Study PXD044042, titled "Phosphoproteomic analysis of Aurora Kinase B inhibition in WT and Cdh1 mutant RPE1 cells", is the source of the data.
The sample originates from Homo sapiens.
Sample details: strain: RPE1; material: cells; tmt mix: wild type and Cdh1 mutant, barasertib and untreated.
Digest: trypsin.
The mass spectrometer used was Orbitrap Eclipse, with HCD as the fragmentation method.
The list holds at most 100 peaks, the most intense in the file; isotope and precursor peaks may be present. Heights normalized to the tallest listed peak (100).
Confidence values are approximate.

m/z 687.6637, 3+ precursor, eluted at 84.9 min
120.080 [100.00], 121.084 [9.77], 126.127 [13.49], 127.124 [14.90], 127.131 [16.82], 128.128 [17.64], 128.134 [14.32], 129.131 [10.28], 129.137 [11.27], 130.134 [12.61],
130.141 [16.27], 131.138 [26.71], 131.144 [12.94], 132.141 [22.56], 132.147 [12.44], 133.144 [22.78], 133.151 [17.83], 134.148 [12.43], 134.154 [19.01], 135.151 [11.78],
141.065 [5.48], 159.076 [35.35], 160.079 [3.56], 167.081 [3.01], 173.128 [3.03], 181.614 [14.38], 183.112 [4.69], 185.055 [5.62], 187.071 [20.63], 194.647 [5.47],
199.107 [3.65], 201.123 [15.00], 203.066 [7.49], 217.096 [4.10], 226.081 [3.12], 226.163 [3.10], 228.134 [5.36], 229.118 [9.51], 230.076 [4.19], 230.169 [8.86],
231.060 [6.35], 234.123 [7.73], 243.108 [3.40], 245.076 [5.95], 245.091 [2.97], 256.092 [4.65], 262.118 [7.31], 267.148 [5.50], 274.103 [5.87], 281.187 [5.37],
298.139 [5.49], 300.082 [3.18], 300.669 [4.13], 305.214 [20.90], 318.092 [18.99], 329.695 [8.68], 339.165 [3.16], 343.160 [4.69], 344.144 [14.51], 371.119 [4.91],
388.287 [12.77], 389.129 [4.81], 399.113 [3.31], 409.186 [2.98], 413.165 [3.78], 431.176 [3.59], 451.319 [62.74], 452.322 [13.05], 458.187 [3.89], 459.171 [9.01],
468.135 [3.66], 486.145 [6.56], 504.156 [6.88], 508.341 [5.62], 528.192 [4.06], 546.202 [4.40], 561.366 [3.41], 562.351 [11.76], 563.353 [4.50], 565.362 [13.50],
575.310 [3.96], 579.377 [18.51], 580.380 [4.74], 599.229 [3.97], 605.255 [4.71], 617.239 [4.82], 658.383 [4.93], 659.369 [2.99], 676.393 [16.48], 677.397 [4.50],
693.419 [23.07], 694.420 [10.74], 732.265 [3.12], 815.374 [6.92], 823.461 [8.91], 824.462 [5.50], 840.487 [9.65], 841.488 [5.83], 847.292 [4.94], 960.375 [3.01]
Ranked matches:
#1 DASDDLDDLNFFNQK(tmtpro) - 0.99
Elemental formula: C83[13C]7H134N20[15N]2O33
Calculated mass: 2059.9659 Da
Cleavages seen: 12 of 14
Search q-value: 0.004
Taxon: Homo sapiens
Residues the ladder does not order: D1-A2, N10-F11
Annotation:
* 120.080 = imm. F
* 451.319 = y1
* 159.076 = a2
* 131.138 = tag reporter
* 693.419 = y3
* 133.144 = tag reporter
* 132.141 = tag reporter
* 305.214 = cleaved tag
* 187.071 = b2
* 134.154 = tag reporter
* 318.092 = int SDD
* 579.377 = y2
* 133.151 = tag reporter
* 128.128 = tag reporter
* 127.131 = tag reporter
* 676.393 = y3-NH3
* 130.141 = tag reporter
* 201.123 = int DL-CO
* 127.124 = tag reporter
* 344.144 = int DDL
* 128.134 = tag reporter
* 126.127 = tag reporter
* 452.322 = y1 isotope
* 131.144 = tag reporter
* 130.134 = tag reporter
* 132.147 = tag reporter
* 134.148 = tag reporter
* 135.151 = tag reporter
* 562.351 = y2-NH3
* 129.137 = tag reporter
* 694.420 = y3 isotope
* 129.131 = tag reporter
* 121.084 = imm. F isotope
* 840.487 = y4
* 229.118 = int DL
* 459.171 = int DDLD
* 823.461 = y4-NH3
* 234.123 = int NF-CO
* 203.066 = int SD
* 262.118 = int NF
* 504.156 = b5
* 486.145 = b5-H2O
* 231.060 = int DD
* 274.103 = b3
* 841.488 = y4 isotope
* 185.055 = int SD-H2O
* 824.462 = y4-NH3 isotope
* 228.134 = int LN
* 847.292 = b8
* 371.119 = b4-H2O
* 617.239 = b6
* 389.129 = b4
* 580.380 = y2 isotope
* 343.160 = int DLN
* 256.092 = b3-H2O
* 677.397 = y3-NH3 isotope
* 563.353 = y2-NH3 isotope
* 599.229 = b6-H2O
* 458.187 = int DDLN
* 431.176 = int SDDL
* 160.079 = a2 isotope
* 561.366 = y2-H2O
* 243.108 = int NQ
* 300.082 = int SDD-H2O
* 732.265 = b7
* 226.163 = y1^2
* 960.375 = b9
* 409.186 = int NFF